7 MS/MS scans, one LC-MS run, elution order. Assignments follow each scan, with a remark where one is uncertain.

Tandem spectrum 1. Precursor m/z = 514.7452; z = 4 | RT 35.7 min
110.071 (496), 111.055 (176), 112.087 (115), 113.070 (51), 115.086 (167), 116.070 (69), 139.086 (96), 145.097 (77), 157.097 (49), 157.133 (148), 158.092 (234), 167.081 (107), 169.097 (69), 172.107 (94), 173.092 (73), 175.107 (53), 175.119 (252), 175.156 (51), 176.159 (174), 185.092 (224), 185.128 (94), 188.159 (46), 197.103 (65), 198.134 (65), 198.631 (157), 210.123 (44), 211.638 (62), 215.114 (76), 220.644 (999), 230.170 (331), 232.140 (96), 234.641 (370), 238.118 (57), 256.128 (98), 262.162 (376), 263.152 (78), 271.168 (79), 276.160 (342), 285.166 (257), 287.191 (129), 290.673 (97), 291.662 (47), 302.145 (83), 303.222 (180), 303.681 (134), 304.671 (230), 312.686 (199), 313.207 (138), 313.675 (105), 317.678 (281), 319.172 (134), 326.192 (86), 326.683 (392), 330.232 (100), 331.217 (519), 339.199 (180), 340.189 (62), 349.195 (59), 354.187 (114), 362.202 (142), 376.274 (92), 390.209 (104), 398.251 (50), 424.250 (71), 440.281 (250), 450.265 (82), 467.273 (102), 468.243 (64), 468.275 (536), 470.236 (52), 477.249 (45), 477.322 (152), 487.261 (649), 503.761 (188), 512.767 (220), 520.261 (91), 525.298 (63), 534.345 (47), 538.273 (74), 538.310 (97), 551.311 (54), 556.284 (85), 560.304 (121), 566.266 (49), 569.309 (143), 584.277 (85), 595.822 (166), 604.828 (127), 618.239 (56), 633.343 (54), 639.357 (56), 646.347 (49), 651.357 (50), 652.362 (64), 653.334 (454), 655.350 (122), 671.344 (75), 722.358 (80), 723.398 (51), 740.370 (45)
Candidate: (+229.16)-THT(+79.97)TALAGRS(+79.97)PSPASGR 45%; alternatively (+229.16)-THTT(+79.97)ALAGRS(+79.97)PSPASGR 20%; alternatively (+229.16)-THT(+79.97)TALAGRSPS(+79.97)PASGR 20%; alternatively (+229.16)-THTT(+79.97)ALAGRSPS(+79.97)PASGR 10%
Localization is not certain.
Ion assignments under the best match: y5 (487.261); b2 (468.275); b1 (331.217); imm. H (110.071); y7-H2O (653.334); b4-H3PO4^2 (326.683); b2^2 (234.641); b3-H3PO4^2 (276.160); whole tag (230.170); internal AGR (285.166); y1 (175.119); a2 (440.281); y1-NH3 (158.092); internal PS (185.092); y11-H3PO4^2 (512.767); a1 (303.222); internal AL-CO (157.133); y12-H3PO4^2 (569.309); b5-H3PO4^2 (362.202); y3 (319.172); y13-H3PO4^2 (604.828); y14-H3PO4^2 (655.350); imm. R-NH3 (112.087); internal PS-H2O (167.081); y4 (390.209); internal SPA (256.128); y2 (232.140); internal AL (185.128); y6-H2O (556.284); y3-NH3 (302.145); b2-H2O (450.265); internal TA-CO (145.097); y2-NH3 (215.114); y7 (671.344); internal TA (173.092); internal PA (169.097); b4-H3PO4 (652.362); internal SPA-H2O (238.118); b3-H3PO4 (551.311); y5-NH3 (470.236); b5-H3PO4 (723.398); internal LAGR (398.251); internal PS-CO (157.097); y8-H3PO4 (740.370); y10-H3PO4^2 (477.249)

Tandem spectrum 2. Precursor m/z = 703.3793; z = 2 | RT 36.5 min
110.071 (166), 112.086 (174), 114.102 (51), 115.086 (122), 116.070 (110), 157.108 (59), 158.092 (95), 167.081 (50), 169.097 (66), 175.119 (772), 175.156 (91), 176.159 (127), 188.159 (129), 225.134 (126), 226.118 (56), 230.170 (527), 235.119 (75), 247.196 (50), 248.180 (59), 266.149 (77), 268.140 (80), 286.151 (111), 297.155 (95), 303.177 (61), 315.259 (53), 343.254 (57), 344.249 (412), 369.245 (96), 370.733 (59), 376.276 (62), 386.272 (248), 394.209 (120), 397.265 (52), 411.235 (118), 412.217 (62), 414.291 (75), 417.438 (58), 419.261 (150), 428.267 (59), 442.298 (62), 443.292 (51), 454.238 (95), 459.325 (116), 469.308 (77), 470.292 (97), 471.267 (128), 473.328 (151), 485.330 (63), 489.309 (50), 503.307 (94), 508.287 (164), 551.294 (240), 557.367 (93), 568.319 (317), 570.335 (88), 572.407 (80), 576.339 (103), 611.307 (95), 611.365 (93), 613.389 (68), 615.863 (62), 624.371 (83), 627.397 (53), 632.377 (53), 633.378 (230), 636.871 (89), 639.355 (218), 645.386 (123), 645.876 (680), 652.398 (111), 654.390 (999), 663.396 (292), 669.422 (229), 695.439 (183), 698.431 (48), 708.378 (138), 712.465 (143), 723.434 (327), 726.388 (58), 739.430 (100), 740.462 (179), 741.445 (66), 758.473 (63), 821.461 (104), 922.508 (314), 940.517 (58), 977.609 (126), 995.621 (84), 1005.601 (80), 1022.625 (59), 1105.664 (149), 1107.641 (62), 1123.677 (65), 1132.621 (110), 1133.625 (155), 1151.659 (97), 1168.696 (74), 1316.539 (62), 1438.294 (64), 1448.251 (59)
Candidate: (+229.16)-RTLS(+79.97)APPAQR 98%
Ion assignments: precursor-H3PO4^2 (654.390); y1 (175.119); whole tag (230.170); y5 (568.319); y9-H3PO4 (922.508); b1 (386.272); y5-NH3 (551.294); b4-H3PO4 (669.422); y6 (639.355); b5-H3PO4 (740.462); imm. R-NH3 (112.086); b6-H3PO4^2 (419.261); y7-H3PO4 (708.378); y4 (471.267); internal PPAQ (394.209); y8-H3PO4^2 (411.235); a2 (459.325); y2-NH3 (286.151); y8-H3PO4 (821.461); b2-NH3 (470.292); y4-NH3 (454.238); internal PAQ (297.155); y1-NH3 (158.092); b8-H3PO4^2 (503.307); b8-H3PO4 (1005.601); a3 (572.407); internal APP (266.149); b2-H2O (469.308); y2 (303.177); b5-H3PO4^2 (370.733); y1-H2O (157.108)

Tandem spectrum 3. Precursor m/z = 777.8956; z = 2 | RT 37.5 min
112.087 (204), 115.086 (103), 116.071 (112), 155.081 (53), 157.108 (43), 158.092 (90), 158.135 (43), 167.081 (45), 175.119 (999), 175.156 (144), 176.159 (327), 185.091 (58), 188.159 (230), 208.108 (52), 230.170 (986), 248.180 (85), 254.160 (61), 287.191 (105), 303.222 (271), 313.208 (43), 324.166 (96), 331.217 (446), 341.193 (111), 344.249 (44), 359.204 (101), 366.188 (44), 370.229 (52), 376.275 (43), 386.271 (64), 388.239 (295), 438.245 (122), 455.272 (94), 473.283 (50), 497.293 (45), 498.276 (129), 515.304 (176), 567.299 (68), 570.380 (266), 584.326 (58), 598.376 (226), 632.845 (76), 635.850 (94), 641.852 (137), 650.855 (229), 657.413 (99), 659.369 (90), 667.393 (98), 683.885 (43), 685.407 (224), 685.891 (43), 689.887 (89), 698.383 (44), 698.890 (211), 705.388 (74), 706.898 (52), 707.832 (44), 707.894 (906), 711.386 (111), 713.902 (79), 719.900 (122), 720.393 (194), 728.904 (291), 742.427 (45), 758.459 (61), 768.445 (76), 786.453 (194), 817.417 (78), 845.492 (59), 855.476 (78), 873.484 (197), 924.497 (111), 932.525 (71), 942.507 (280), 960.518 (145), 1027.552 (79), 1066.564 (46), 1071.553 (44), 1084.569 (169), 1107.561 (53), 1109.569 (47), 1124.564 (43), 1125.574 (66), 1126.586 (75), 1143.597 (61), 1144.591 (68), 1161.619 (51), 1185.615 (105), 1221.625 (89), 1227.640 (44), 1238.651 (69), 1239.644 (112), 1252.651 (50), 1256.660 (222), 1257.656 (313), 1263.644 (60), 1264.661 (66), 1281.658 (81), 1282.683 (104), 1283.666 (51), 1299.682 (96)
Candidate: (+229.16)-TGPLSTSS(+79.97)PSRR 95%
Ion assignments: y1 (175.119); whole tag (230.170); b1 (331.217); b2 (388.239); precursor-H3PO4^2 (728.904); b8-H3PO4 (942.507); a1 (303.222); a4 (570.380); b4 (598.376); b5 (685.407); imm. R-NH3 (112.087); b7 (873.484); b6 (786.453); y4 (515.304); b11-H3PO4^2 (641.852); y4-NH3 (498.276); internal PSR (341.193); b11-H3PO4 (1282.683); a5 (657.413); b5-H2O (667.393); y1-NH3 (158.092); b7-H2O (855.476); b6-H2O (768.445); b10-H3PO4 (1126.586); a6 (758.459); a7 (845.492); y5-H3PO4 (584.326); b2-H2O (370.229); y4-H2O (497.293); y1-H2O (157.108); y2-H2O (313.208)

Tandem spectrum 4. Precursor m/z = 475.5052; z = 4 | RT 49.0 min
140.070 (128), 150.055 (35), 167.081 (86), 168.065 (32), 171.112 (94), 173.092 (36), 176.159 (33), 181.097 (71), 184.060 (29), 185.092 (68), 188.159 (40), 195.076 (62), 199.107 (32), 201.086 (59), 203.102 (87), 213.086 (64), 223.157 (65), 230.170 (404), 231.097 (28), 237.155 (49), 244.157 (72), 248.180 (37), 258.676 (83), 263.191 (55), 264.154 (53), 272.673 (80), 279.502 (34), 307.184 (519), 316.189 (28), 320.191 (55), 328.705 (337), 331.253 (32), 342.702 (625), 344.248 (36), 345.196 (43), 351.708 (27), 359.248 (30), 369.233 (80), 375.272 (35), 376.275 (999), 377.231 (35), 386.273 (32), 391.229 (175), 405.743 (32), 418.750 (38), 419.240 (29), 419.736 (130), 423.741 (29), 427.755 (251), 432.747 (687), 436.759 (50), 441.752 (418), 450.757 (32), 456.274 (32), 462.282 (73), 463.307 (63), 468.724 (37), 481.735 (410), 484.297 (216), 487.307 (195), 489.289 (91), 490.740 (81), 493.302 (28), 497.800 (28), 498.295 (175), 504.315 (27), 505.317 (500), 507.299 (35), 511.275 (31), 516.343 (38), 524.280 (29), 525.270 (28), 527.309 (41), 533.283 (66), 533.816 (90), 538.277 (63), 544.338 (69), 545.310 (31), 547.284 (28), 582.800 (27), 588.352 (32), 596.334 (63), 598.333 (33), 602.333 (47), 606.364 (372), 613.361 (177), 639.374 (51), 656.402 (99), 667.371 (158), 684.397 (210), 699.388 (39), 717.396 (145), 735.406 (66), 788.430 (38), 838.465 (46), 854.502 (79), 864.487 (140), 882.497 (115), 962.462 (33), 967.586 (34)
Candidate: (+229.16)-RSAS(+79.97)APTLAETEK(+229.16) 99%
Ion assignments: y1 (376.275); b5-H3PO4^2 (342.702); b4-H3PO4^2 (307.184); y2 (505.317); b7-H3PO4^2 (441.752); b7-H2O^2 (481.735); whole tag (230.170); y3 (606.364); b5-H3PO4 (684.397); y2-H2O (487.307); b4-H3PO4 (613.361); b8-H3PO4^2 (498.295); b6-H3PO4^2 (391.229); y4-H2O (717.396); b7-H3PO4 (882.497); internal PT-CO (171.112); b9-H3PO4^2 (533.816); internal ET-CO (203.102); b7^2 (490.740); b3^2 (272.673); y2-H2O^2 (244.157); internal PT-H2O (181.097); b3 (544.338); y4 (735.406); internal ET-H2O (213.086); b8-H2O^2 (538.277); internal AE (201.086); b2^2 (237.155); b3-NH3 (527.309); a3 (516.343); y5-H2O (788.430); internal AE-CO (173.092); b7-H2O (962.462); b10-H3PO4^2 (598.333); b1 (386.273); b2-NH3 (456.274); internal PT (199.107); y3-H2O (588.352); y1-NH3 (359.248); b8^2 (547.284); internal ET (231.097); b9^2 (582.800)

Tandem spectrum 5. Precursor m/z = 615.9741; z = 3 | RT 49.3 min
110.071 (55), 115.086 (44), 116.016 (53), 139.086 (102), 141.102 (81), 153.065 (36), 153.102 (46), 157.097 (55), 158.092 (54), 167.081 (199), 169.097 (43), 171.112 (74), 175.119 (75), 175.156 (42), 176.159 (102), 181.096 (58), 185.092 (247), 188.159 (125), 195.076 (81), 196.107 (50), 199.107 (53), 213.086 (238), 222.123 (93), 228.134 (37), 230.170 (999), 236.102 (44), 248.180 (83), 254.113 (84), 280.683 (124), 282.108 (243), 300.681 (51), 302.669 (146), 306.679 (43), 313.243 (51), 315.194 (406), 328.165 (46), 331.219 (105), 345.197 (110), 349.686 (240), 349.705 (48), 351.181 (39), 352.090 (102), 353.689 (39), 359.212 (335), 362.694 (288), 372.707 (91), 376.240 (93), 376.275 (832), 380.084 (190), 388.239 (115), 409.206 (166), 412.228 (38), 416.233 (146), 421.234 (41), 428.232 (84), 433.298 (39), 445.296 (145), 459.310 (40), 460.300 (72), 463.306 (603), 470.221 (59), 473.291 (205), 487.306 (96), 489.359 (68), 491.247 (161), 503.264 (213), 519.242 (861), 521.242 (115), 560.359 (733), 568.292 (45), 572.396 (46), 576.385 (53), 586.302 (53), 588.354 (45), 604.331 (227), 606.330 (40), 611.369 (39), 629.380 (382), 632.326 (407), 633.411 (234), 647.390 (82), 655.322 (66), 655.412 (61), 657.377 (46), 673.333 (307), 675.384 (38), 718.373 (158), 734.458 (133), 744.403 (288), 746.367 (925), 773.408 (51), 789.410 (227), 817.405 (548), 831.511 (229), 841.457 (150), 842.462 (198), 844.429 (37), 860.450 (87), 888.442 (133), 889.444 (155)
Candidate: (+229.16)-DASTS(+79.97)PM(+15.99)PTGSLK(+229.16) 75%; alternatively (+229.16)-DAST(+79.97)SPM(+15.99)PTGSLK(+229.16) 20%
Localization is not certain.
Ion assignments under the best match: whole tag (230.170); y1 (376.275); b5-H3PO4 (673.333); y4 (633.411); y6 (831.511); b3 (503.264); b2 (416.233); y5 (734.458); a2 (388.239); b1 (345.197); y2 (489.359); b4-H2O (586.302); y3 (576.385)

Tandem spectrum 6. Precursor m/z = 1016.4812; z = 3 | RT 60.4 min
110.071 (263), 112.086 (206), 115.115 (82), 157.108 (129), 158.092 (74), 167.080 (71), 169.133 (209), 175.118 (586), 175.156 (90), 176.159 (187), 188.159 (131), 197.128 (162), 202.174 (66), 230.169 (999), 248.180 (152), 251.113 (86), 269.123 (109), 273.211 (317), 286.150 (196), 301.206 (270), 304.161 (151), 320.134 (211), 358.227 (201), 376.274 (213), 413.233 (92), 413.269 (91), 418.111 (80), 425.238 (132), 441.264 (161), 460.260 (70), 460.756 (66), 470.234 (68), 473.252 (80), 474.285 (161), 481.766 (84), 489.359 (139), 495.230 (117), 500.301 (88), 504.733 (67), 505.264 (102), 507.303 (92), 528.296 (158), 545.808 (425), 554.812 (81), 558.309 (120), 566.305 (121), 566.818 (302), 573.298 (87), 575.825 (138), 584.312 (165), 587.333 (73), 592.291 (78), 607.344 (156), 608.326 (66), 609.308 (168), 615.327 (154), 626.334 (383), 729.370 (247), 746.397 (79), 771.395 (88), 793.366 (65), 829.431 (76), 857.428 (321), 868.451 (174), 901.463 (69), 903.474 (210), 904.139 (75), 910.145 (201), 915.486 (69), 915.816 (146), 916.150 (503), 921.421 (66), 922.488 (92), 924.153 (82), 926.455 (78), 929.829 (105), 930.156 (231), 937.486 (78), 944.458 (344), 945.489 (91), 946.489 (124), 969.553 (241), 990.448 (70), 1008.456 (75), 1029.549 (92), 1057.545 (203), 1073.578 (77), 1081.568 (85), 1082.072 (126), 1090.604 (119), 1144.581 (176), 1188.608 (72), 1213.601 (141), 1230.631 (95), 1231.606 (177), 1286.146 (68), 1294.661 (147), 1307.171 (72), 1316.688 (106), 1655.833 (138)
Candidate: (+229.16)-AGM(+15.99)SSNQSISS(+79.97)PVLDAVPRTPS(+79.97)RER 55%; alternatively (+229.16)-AGM(+15.99)SSNQSIS(+79.97)SPVLDAVPRTPS(+79.97)RER 20%; alternatively (+229.16)-AGM(+15.99)SSNQSISS(+79.97)PVLDAVPRT(+79.97)PSRER 10%; alternatively (+229.16)-AGM(+15.99)SSNQSISSPVLDAVPRT(+79.97)PS(+79.97)RER 5%
Localization is not certain.
Ion assignments under the best match: whole tag (230.169); y1 (175.118); y5-H3PO4 (626.334); b8-CH4SO (944.458); b7-CH4SO (857.428); a1 (273.211); b1 (301.206); b6-CH4SO (729.370); imm. R-NH3 (112.086); b9-CH4SO (1057.545); b2 (358.227); y2-H2O (286.150); b3-CH4SO (441.264); b4-CH4SO (528.296); b5-CH4SO (615.327); y2 (304.161); y10-H3PO4^2 (575.825); internal PVLD (425.238); y1-H2O (157.108); b3 (505.264); b4 (592.291); b8 (1008.456); y1-NH3 (158.092); b8-H2O (990.448); y3 (460.260); b7 (921.421); b6 (793.366)

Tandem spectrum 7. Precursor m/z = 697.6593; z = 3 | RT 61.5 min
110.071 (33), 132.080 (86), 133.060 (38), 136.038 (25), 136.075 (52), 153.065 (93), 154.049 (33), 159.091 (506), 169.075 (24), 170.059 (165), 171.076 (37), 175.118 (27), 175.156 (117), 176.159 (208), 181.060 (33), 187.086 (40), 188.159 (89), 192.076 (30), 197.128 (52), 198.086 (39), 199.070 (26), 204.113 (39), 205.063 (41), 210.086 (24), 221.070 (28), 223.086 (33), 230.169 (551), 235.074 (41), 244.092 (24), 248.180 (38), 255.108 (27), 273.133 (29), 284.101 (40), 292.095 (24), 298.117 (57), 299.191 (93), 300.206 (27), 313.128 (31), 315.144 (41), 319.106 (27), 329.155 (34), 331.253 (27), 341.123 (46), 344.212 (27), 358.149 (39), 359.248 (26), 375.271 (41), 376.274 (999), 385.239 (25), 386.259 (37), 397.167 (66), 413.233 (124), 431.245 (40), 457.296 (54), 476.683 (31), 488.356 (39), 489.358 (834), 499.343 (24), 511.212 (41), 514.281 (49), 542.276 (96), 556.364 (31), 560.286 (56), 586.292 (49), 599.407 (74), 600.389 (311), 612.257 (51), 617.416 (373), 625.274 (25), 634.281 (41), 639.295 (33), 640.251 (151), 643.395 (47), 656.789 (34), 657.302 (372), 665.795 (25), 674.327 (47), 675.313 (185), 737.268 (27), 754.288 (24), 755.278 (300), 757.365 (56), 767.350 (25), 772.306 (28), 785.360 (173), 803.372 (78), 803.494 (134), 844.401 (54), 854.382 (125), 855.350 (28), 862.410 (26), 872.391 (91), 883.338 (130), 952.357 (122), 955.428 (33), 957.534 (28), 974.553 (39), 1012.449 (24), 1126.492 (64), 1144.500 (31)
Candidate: (+229.16)-S(+79.97)NEDQSM(+15.99)GNWQIK(+229.16) 99%
Ion assignments: y1 (376.274); y2 (489.358); whole tag (230.169); imm. W (159.091); y3 (617.416); b4-H3PO4 (657.302); y3-NH3 (600.389); b4 (755.278); b5-H3PO4 (785.360); b3 (640.251); y4 (803.494); b5 (883.338); b2-H3PO4 (413.233); b6-H2O (952.357); b3-H3PO4 (542.276); b6-H3PO4 (872.391); y3-H2O (599.407); b1 (397.167); a3 (612.257); internal M(+15.99)G (205.063); internal WQ (315.144); internal SM(+15.99) (235.074); b2 (511.212); y6 (974.553); internal GNW (358.149); y6-NH3 (957.534); internal M(+15.99)GN (319.106); b4-H2O (737.268); y1-NH3 (359.248); internal SM(+15.99)G (292.095); internal NE (244.092)

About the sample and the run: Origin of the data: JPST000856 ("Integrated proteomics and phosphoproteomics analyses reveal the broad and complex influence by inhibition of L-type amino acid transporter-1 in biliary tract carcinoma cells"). The sample derives from Homo sapiens. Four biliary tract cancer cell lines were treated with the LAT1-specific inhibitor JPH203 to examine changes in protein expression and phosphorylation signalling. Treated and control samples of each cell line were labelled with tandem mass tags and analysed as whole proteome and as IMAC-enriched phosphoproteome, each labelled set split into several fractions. Conditions of this sample: strain: KKU-100; material: biliary tract cancer cells; extract: IMAC phosphopeptide enrichment. Protein cleavage by trypsin. Acquisition was done on Q Exactive.